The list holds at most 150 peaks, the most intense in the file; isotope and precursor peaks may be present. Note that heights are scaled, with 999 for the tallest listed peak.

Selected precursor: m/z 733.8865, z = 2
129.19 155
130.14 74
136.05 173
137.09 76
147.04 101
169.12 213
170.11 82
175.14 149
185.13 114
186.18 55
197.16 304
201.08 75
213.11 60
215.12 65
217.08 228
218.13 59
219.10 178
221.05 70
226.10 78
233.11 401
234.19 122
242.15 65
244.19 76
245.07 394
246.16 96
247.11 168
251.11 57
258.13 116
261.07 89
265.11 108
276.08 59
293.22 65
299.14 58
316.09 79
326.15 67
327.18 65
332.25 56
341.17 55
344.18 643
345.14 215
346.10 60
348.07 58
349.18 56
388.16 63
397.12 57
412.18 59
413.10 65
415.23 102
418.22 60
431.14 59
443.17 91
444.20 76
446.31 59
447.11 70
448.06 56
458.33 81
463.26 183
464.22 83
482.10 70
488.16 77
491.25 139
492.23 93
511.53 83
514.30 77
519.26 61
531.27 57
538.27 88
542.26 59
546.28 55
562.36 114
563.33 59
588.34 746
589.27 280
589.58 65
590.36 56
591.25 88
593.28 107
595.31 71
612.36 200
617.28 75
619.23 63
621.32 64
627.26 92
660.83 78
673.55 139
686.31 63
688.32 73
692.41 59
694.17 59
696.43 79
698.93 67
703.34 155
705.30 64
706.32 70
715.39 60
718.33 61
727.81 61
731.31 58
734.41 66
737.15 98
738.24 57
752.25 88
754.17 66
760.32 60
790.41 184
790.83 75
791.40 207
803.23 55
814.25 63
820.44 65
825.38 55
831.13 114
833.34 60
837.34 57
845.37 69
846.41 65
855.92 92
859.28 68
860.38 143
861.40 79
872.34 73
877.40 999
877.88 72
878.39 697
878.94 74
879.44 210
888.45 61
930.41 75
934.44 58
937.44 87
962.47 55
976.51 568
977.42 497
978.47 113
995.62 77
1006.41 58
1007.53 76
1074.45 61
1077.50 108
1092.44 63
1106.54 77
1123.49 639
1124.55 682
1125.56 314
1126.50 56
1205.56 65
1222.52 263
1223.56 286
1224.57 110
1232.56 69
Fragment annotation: y1 +R (175.14), y2 +A (246.16), y5 +ALT (531.27), y6 +G (588.34), y7 +D (703.34), y8 +S (790.41), y9 +S (877.40), y10 +V (976.51), y11 +F (1123.49), y12 +V (1222.52), b2 +FP (245.07), b3 +V (344.18), b4 +F (491.25), b5 +V (590.36), b10 (1007.53), y5-NH3 (514.30), y7-NH3 (686.31), y9-NH3 (860.38), y11-NH3 (1106.54), y12-NH3 (1205.56), b3-H2O (326.15), a2 (217.08), a3 (316.09), a4 (463.26), a5 or y11(2+) (562.36), y6 isotope (589.27)
Candidates: {"FPVFVSSDGALTAR": 0.99}
PTMs: none; Explained intensity: 34%; Protein match: Photosystem antenna protein-like (Tery_2484, Q111Y2); Species: Trichodesmium erythraeum; Residues whose order the peaks leave open: F1-P2, L11-T12

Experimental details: The sample originates from Trichodesmium erythraeum IMS101. Sample conditions: strain: IMS101. The enzyme used for digestion was trypsin. The mass spectrometer used for acquisition was Orbitrap Fusion. Low-resolution MS/MS; allow 0.5 m/z on fragment masses.